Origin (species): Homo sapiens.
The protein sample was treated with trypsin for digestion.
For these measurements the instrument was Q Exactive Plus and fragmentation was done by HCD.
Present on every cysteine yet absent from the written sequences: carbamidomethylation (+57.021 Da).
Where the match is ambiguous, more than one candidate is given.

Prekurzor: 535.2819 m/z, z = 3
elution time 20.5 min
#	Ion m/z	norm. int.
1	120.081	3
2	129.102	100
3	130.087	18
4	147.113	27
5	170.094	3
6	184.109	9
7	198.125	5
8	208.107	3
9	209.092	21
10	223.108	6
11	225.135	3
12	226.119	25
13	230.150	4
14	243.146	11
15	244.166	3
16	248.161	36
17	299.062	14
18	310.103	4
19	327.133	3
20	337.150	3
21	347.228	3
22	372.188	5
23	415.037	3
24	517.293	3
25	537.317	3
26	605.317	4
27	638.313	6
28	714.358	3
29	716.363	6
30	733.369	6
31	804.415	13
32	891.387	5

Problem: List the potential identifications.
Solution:
1. NKESVNKAQEEVTK, probability 99%

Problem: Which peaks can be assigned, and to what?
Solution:
y1-H2O 129.102
y1-NH3 130.087
y1 147.113
b2-H2O 225.135
b2-NH3 226.119
y2-H2O 230.150
b2 243.146
y2 248.161
y3 347.228
b3 372.188
y5 605.317
y6 733.369
y7 804.415

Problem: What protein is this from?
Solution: Structural maintenance of chromosomes protein 2 (SMC2, O95347), residues 864 to 877.

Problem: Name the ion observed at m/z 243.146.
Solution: Assignment for m/z 243.146: b2, i.e. the first 2 residues (NK), charge 1+.